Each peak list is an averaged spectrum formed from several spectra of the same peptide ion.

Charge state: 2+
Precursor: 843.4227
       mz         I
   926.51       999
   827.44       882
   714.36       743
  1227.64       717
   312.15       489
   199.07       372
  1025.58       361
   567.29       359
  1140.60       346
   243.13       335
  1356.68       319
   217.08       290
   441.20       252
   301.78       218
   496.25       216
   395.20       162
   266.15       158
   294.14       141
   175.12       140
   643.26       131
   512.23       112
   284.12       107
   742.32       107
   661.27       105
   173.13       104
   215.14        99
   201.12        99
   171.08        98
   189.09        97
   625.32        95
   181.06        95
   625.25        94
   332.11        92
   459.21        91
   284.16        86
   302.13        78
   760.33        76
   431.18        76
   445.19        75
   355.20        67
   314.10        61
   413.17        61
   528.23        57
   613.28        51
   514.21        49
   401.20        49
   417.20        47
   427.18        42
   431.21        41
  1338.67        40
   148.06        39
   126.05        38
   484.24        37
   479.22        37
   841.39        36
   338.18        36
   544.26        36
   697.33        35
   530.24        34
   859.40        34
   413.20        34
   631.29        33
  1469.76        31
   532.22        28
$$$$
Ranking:
- ESLESDVVIFATGYR | confident, 99%
Modified residues: none
Molecular formula: C75H116N18O26
Intensity explained: 84%
Order not fixed by the main ion series: E1-S2
Annotation: SL-CO internal 173.13, y(1) 175.12, a(2) 189.09, b(2)-H2O 199.07, SL internal 201.12, LE-CO internal 215.14, b(2) 217.08, LE internal 243.13, SDV-H2O internal 284.12, SDV internal 302.13, b(3)-H2O 312.15, ESD-H2O internal 314.10, ESD internal 332.11, y(2) 338.18, y(3) 395.20, SDVV internal 401.20, SLES internal 417.20, ESDV internal 431.18, a(4) 431.21, b(4)-H2O 441.20, LESD internal 445.19, b(4) 459.21, y(4)-NH3 479.22, y(4) 496.25, b(5)-H2O 528.23, y(5) 567.29, b(6)-H2O 643.26, b(6) 661.27, y(6)-NH3 697.33, y(6) 714.36, b(7)-H2O 742.32, b(7) 760.33, y(7) 827.44, b(8)-H2O 841.39, b(8) 859.40, y(8) 926.51, y(9) 1025.58, y(10) 1140.60, y(11) 1227.64, y(12)-H2O 1338.67, y(12) 1356.68, y(13) 1469.76

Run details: Organism: Escherichia coli. Fragmentation | HCD.